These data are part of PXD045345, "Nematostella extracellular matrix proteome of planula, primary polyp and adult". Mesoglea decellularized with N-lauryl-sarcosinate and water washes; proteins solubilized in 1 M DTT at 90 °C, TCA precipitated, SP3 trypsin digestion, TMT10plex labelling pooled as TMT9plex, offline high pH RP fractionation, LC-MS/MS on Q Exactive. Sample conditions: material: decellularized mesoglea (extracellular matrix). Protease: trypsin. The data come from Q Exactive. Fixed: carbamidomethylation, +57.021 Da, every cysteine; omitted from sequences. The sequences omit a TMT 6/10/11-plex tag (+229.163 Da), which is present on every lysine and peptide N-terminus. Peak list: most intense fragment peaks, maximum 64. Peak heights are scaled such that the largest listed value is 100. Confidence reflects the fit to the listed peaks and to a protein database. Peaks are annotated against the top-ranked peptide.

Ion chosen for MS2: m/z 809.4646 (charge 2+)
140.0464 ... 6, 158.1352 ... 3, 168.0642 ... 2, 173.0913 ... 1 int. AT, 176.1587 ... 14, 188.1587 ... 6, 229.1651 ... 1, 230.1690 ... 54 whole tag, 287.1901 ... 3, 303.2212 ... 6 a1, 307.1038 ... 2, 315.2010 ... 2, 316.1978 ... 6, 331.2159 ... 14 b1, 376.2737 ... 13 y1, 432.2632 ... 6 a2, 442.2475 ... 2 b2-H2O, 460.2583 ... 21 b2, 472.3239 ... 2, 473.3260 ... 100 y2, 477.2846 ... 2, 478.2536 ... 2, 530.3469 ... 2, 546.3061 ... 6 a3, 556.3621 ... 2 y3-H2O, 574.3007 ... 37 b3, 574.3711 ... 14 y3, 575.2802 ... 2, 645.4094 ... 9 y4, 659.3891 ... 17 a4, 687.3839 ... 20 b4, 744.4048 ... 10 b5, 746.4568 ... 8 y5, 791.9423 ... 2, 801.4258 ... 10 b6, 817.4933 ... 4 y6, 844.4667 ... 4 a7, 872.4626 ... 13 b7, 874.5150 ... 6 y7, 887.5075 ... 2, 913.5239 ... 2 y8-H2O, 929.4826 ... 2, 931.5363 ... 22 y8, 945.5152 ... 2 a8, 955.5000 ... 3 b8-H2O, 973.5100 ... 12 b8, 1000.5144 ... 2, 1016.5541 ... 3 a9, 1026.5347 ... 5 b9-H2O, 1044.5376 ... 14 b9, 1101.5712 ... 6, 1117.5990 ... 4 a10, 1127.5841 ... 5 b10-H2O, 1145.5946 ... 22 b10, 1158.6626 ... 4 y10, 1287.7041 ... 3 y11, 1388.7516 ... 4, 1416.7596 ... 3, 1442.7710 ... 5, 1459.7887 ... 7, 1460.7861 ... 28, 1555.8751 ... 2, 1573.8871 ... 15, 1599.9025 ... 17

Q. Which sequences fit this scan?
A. TENIGGATATPK
How sure: 0.99
Runners-up: -

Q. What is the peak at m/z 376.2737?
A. That peak, m/z 376.2737, is y1: the last residue (K), charge 1+.

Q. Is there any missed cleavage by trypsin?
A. Missed sites: 0.

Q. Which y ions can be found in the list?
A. y1, y2, y3, y4, y5, y6, y7, y8, y10 and y11.

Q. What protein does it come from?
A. Uncharacterized protein (NEMVEDRAFT_v1g245736, A7SJR7), residues 50 to 61.